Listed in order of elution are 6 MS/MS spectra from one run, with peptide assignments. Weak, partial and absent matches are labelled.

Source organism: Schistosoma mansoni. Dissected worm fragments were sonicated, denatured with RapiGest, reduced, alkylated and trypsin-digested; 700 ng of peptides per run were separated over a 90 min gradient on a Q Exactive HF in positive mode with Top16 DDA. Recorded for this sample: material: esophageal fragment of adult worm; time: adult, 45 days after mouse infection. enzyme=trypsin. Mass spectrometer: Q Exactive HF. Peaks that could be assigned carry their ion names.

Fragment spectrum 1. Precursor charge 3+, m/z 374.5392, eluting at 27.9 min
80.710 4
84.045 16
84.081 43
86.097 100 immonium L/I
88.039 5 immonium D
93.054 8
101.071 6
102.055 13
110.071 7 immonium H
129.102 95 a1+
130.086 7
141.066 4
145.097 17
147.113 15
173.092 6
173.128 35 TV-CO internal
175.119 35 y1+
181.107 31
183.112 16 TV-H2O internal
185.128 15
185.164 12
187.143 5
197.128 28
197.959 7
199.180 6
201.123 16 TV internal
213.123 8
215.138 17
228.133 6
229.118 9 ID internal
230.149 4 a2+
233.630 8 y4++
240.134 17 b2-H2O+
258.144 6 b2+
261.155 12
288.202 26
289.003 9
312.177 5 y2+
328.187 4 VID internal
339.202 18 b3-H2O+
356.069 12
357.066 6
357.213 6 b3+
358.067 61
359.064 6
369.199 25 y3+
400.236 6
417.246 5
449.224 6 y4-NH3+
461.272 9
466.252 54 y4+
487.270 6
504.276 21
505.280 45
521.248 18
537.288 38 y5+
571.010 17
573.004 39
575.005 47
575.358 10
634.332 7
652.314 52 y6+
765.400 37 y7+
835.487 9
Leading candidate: (cam)-VTVIDAPGHR (more likely than not, 65%)

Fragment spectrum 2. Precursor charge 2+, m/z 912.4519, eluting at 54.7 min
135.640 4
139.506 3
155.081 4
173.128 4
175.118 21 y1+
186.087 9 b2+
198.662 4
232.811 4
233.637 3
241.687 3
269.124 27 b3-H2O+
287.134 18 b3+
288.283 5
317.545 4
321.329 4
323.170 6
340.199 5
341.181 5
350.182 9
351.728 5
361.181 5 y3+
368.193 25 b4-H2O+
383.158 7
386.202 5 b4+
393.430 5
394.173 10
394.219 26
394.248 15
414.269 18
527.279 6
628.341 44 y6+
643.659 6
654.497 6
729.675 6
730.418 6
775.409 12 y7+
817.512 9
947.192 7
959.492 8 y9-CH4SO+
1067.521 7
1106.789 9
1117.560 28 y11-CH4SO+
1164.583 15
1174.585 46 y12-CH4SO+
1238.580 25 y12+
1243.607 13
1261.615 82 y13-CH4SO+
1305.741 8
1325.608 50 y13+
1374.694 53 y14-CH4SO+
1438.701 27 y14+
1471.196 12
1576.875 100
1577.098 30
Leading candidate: ANTVLSGGTTM(ox)FPGIADR (almost certain, 99%)
Formula: C77H126N22O27S

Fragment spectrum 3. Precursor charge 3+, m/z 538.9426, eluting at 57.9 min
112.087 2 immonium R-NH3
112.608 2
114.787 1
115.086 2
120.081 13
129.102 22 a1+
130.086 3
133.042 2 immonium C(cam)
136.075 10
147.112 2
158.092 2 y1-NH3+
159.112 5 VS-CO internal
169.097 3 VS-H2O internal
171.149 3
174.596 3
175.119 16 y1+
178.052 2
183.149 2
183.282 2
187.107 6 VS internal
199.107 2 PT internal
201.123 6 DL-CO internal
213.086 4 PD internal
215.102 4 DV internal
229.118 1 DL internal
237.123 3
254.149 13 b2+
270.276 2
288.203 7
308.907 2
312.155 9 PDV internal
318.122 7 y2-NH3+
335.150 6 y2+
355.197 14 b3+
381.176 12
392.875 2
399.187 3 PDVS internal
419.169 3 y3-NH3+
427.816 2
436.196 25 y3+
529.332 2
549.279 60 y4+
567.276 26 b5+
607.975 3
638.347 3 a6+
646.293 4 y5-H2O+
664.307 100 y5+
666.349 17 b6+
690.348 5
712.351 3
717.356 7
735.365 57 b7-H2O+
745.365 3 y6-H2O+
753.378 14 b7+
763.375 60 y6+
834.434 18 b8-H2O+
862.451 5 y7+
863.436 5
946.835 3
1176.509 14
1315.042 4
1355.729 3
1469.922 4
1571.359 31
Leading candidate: (cam)-VPTPDVSVVDLTC(cam)R (more likely than not, 75%)

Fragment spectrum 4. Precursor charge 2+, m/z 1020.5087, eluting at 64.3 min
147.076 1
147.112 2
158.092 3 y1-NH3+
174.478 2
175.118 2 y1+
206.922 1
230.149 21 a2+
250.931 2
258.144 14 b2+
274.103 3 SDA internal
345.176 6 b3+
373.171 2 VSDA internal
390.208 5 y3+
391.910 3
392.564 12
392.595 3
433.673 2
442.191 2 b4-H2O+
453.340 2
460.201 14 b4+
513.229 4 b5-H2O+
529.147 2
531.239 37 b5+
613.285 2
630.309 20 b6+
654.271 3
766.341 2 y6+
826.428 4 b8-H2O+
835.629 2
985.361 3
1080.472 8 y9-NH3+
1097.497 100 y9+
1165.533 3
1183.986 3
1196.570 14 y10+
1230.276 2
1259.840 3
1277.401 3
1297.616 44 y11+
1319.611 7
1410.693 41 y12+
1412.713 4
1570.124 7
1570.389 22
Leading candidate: (cam)-TVSDAVITVPAYFNDSQR (about even, 40%)

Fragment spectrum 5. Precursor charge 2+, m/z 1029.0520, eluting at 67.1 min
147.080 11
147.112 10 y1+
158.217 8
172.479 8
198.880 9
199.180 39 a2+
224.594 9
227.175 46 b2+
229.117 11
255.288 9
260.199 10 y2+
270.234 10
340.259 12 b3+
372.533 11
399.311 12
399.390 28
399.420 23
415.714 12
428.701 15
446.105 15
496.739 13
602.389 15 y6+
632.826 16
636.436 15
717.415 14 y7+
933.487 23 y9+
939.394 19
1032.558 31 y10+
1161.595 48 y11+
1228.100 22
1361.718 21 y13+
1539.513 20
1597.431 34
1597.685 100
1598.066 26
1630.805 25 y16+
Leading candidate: ILLSPGDTVEVTN(deam)DGATILK (almost certain, 98%)
Formula: C90H153N21O33

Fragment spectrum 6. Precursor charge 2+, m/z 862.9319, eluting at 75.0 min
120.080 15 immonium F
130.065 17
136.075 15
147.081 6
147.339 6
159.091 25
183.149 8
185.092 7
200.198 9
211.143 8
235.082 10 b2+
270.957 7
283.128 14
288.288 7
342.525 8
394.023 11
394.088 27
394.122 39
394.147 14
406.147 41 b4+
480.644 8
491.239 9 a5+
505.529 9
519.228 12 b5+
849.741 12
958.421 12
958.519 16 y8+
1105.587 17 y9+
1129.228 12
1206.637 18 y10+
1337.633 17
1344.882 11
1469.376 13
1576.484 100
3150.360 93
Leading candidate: HN(-nh3)GNLTFDEIIEIAR (less likely, 30%); or HNGN(-nh3)LTFDEIIEIAR (less likely, 10%)
The fragments leave the site open.